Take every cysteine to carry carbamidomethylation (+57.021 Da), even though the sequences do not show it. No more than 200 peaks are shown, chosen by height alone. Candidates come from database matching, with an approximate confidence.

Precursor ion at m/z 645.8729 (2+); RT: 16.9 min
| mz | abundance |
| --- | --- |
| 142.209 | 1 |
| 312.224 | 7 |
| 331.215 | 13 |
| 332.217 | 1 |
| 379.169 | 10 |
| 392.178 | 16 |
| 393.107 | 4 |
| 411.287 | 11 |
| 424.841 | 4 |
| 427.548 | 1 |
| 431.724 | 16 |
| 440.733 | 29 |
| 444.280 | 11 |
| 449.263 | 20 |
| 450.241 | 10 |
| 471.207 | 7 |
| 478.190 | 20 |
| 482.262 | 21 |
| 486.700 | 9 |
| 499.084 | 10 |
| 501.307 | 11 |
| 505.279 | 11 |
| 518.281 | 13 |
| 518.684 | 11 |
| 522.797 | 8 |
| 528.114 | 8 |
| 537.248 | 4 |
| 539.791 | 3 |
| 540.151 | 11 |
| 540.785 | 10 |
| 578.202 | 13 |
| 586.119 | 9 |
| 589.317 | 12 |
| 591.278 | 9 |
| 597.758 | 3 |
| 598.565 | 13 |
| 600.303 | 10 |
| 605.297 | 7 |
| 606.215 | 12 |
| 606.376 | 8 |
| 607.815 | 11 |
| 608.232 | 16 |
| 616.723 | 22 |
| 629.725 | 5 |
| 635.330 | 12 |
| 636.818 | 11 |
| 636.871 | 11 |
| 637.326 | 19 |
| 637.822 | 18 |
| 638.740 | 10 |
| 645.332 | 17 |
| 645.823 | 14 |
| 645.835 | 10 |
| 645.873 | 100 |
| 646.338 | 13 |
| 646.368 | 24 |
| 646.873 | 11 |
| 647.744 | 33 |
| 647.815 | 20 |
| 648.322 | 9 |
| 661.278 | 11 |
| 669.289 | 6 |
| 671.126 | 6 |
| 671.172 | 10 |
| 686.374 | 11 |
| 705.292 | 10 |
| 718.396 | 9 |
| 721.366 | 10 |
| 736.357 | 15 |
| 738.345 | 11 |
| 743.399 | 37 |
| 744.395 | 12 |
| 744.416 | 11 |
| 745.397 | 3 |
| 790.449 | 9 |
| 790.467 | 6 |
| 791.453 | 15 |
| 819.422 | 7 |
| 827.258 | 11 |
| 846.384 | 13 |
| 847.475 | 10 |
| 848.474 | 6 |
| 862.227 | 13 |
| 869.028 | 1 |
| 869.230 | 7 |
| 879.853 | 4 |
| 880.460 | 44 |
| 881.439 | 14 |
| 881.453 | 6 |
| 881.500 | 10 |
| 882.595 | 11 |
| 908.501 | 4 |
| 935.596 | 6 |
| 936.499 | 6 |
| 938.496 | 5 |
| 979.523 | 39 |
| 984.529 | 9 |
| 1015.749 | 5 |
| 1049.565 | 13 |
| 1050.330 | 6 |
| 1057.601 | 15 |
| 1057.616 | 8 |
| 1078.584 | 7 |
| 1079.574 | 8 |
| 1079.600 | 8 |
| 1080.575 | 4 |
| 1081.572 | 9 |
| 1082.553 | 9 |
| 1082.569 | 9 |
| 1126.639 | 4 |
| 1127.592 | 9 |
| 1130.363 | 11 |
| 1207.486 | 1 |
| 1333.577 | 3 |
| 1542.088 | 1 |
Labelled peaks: 444.280 (y4), 501.307 (y5), 686.374 (y8), 743.399 (y9), 880.460 (y10), 440.733 (y10++), 979.523 (y11), 1078.584 (y12), 539.791 (y12++), 312.224 (b3), 411.287 (b4), 790.449 (b9), 847.475 (b10), 1057.616 (b12), 431.724 (y10-H2O++), 1126.639 (b13-H2O), 636.871 (p-H2O++), 645.873 (p++), 848.474 (b10 isotope)
Potential peptides: {"IVVVHGGGAGPISK": "99%"}
Mods: none | Elemental formula: C58H99N17O16 | Calculated monoisotopic mass: 1289.7456 Da | Matched intensity: 28% | Backbone bonds with an ion: 8 of 13 | Precursor neutral mass: 1289.731 Da | Peptide ends: one end was not made by the enzyme

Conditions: Sample conditions: organism: Macaca fascicularis; material: sperm. The enzyme used for digestion was trypsin. The mass spectrometer used for acquisition was timsTOF Pro.